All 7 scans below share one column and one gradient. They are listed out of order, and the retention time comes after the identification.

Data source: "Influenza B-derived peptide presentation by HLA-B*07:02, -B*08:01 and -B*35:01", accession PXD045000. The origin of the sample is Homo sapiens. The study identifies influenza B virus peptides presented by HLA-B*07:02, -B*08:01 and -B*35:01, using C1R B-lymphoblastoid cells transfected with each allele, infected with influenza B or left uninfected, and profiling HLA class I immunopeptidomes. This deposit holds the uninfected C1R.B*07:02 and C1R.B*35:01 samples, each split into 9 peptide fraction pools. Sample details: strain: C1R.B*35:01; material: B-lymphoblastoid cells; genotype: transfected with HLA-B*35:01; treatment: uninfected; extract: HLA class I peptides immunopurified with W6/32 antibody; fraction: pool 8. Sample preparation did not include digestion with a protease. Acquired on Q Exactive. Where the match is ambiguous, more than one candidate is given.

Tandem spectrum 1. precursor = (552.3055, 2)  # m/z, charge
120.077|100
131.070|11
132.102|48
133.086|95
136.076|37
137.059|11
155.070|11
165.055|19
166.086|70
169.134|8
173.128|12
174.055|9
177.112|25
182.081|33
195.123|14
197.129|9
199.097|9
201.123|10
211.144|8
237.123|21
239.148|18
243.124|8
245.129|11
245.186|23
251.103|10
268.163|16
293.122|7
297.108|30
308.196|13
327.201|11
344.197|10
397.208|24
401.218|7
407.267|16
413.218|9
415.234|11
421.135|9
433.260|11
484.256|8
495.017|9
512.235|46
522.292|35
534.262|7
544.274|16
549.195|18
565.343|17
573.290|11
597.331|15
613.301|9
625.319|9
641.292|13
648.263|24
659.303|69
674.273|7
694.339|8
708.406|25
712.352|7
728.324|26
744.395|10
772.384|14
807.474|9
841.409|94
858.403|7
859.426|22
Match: FPVAEDISLL
Est. probability: 0.99
Other candidates: none in contention
Peak identities: 132.102 [y1]; 245.129 [b2]; 245.186 [y2]; 268.163 [PVA internal]; 344.197 [b3]; 397.208 [PVAE internal]; 415.234 [b4]; 512.235 [PVAED internal]; 544.274 [b5]; 625.319 [PVAEDI internal]; 641.292 [b6-H2O]; 659.303 [b6]; 744.395 [a7]; 772.384 [b7]; 841.409 [b8-H2O]; 859.426 [b8]
tR = 76.0 min

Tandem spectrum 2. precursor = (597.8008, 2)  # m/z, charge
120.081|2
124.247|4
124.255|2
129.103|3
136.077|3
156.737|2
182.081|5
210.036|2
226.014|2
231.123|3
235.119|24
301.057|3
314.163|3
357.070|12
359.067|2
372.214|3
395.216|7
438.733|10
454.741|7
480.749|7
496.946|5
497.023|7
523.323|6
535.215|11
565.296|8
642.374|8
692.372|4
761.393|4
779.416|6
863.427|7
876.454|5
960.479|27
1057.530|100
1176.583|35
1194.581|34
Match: HPPSIKHESY
Est. probability: 0.99
Other candidates: none in contention
Peak identities: 136.077 [imm(Y)]; 182.081 [y1]; 235.119 [b2]; 314.163 [b3-H2O]; 454.741 [b8-H2O^2]; 523.323 [PPSIK internal]; 535.215 [y4]; 642.374 [b6-H2O]; 692.372 [PSIKHE internal]; 863.427 [y7]; 960.479 [y8]; 1057.530 [y9]
tR = 21.7 min

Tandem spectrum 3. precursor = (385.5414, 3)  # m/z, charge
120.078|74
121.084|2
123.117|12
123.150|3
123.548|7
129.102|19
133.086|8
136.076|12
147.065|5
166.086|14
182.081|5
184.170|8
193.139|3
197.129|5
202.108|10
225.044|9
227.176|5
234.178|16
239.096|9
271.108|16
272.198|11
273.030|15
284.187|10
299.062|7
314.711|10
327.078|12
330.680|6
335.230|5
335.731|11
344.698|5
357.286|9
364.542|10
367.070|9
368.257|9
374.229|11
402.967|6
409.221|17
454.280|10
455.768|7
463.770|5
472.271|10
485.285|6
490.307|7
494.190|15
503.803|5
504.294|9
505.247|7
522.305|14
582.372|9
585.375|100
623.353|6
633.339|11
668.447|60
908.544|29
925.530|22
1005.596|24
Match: M(+15.99)PYTRPVKF
Est. probability: 0.99
Other candidates: none in contention
Peak identities: 120.078 [imm(F)]; 136.076 [imm(Y)]; 166.086 [y1]; 197.129 [y3^2]; 374.229 [y6^2]; 455.768 [y7^2]; 490.307 [y4]; 504.294 [y8^2]; 925.530 [b8-CH4SO]
tR = 29.9 min

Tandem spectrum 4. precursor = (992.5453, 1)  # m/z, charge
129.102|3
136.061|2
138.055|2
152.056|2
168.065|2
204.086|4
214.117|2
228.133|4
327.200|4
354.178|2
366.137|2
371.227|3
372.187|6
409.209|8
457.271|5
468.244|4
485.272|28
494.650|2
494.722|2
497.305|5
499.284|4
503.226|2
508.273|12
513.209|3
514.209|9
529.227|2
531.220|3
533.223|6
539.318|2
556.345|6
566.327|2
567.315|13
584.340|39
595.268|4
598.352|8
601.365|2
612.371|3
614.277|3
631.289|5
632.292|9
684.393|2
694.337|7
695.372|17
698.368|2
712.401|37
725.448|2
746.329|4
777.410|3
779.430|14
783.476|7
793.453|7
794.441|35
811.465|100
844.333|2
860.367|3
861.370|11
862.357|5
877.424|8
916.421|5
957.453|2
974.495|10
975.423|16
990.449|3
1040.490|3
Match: NVTGIVQVY
Est. probability: 0.99
Other candidates: none in contention
Peak identities: 214.117 [b2]; 228.133 [VQ internal]; 327.200 [VQV internal]; 354.178 [b4-H2O]; 371.227 [VTGI internal]; 372.187 [b4]; 409.209 [y3]; 468.244 [b5-NH3]; 485.272 [b5]; 508.273 [y4]; 556.345 [a6]; 566.327 [b6-H2O]; 567.315 [b6-NH3]; 584.340 [b6]; 695.372 [b7-NH3]; 712.401 [b7]; 779.430 [y7]; 783.476 [a8]; 793.453 [b8-H2O]; 794.441 [b8-NH3]; 811.465 [b8]
tR = 57.0 min

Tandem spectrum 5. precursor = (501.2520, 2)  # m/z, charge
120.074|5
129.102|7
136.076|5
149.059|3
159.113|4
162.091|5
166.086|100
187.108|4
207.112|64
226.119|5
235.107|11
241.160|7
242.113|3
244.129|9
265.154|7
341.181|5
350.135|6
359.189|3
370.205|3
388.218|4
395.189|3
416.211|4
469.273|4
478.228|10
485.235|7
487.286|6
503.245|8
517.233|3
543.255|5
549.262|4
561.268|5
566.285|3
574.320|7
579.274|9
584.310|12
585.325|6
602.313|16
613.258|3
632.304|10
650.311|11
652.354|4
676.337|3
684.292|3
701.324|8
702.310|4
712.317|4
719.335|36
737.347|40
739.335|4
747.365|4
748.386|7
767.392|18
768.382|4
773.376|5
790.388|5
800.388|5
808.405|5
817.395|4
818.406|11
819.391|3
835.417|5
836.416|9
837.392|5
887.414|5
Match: SFDKTASVF
Est. probability: 0.99
Other candidates: none in contention
Peak identities: 159.113 [SV-CO internal]; 166.086 [y1]; 187.108 [SV internal]; 207.112 [a2]; 235.107 [b2]; 244.129 [DK internal]; 265.154 [y2]; 350.135 [b3]; 359.189 [TASV internal]; 388.218 [KTAS internal]; 416.211 [DKTA internal]; 478.228 [b4]; 561.268 [b5-H2O]; 579.274 [b5]; 632.304 [b6-H2O]; 650.311 [b6]; 652.354 [y6]; 719.335 [b7-H2O]; 737.347 [b7]; 767.392 [y7]; 818.406 [b8-H2O]; 819.391 [b8-NH3]; 836.416 [b8]
tR = 42.5 min

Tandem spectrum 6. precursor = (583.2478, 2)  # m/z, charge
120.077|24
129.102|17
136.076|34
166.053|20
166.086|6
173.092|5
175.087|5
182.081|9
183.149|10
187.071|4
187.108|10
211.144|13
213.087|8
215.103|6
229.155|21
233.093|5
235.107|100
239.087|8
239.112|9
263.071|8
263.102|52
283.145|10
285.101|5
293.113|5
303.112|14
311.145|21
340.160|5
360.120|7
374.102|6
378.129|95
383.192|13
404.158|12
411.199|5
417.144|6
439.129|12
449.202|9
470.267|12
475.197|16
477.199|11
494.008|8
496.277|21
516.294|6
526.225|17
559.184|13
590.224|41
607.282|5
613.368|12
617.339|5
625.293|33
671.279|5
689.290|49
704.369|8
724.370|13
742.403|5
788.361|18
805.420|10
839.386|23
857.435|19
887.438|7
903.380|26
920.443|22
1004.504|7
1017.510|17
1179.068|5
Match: DFDVVDATM(+15.99)H
Est. probability: 0.99
Other candidates: none in contention
Peak identities: 173.092 [AT internal]; 187.071 [DA internal]; 187.108 [DV-CO internal]; 215.103 [DV internal]; 235.107 [a2]; 239.112 [y2-CH4SO]; 263.102 [b2]; 285.101 [y2-H2O]; 303.112 [y2]; 340.160 [y3-CH4SO]; 360.120 [b3-H2O]; 378.129 [b3]; 404.158 [y3]; 411.199 [y4-CH4SO]; 449.202 [a4]; 475.197 [y4]; 477.199 [b4]; 526.225 [y5-CH4SO]; 590.224 [y5]; 625.293 [y6-CH4SO]; 671.279 [y6-H2O]; 689.290 [y6]; 788.361 [y7]; 839.386 [y8-CH4SO]; 903.380 [y8]
tR = 48.5 min

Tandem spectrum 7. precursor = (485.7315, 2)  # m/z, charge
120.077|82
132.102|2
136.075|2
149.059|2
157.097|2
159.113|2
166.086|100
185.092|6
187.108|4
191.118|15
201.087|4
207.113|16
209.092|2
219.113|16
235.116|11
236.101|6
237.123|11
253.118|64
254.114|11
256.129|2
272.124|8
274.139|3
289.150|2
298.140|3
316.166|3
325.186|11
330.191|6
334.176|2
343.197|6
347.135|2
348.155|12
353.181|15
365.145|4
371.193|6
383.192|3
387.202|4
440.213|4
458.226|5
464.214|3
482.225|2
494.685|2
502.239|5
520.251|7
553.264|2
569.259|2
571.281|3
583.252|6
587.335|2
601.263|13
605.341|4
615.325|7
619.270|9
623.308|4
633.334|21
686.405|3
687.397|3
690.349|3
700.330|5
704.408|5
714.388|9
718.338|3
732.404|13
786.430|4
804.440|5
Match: FAEPSSVSF
Est. probability: 0.99
Other candidates: none in contention
Peak identities: 166.086 [y1]; 191.118 [a2]; 219.113 [b2]; 253.118 [y2]; 254.114 [PSS-H2O internal]; 256.129 [SSV-H2O internal]; 272.124 [PSS internal]; 274.139 [SSV internal]; 298.140 [AEP internal]; 334.176 [y3-H2O]; 348.155 [b3]; 371.193 [PSSV internal]; 458.226 [PSSVS internal]; 601.263 [b6-H2O]; 619.270 [b6]; 623.308 [y6]; 690.349 [a7]; 700.330 [b7-H2O]; 718.338 [b7]
tR = 56.4 min